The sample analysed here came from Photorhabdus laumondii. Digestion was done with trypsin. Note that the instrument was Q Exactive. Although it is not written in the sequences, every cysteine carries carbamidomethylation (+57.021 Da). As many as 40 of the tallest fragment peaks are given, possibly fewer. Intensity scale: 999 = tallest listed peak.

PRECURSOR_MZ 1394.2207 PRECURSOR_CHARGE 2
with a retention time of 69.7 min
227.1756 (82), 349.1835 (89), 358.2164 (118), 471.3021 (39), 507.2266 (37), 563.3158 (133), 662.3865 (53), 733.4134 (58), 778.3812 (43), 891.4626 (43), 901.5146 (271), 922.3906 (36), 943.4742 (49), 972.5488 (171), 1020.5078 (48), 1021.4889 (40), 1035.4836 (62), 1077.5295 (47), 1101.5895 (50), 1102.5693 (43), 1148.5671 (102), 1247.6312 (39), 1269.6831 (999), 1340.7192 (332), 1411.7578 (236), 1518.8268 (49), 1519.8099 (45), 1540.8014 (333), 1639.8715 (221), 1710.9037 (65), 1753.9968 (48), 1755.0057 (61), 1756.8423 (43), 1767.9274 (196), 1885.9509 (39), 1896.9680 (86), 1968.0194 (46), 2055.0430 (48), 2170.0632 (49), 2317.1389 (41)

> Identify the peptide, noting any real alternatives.
LIMIFDSAEGAVEAAPAEAPAAVTLSSR
Confidence: near certain, 99%

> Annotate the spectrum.
y_13: 1269.6831
y_16: 1540.8014
y_14: 1340.7192
y_9: 901.5146
y_15: 1411.7578
y_17: 1639.8715
y_19: 1767.9274
y_10: 972.5488
y_5: 563.3158
b_3: 358.2164
b_11: 1148.5671
y_3: 349.1835
y_20: 1896.9680
b_2: 227.1756
y_18: 1710.9037
y_6: 662.3865
y_11: 1101.5895
y_23: 2170.0632
b_9: 1020.5078
b_10: 1077.5295
y_21: 1968.0194
b_8: 891.4626
y_24: 2317.1389
b_4: 471.3021
b_12: 1247.6312
int. MIFD: 507.2266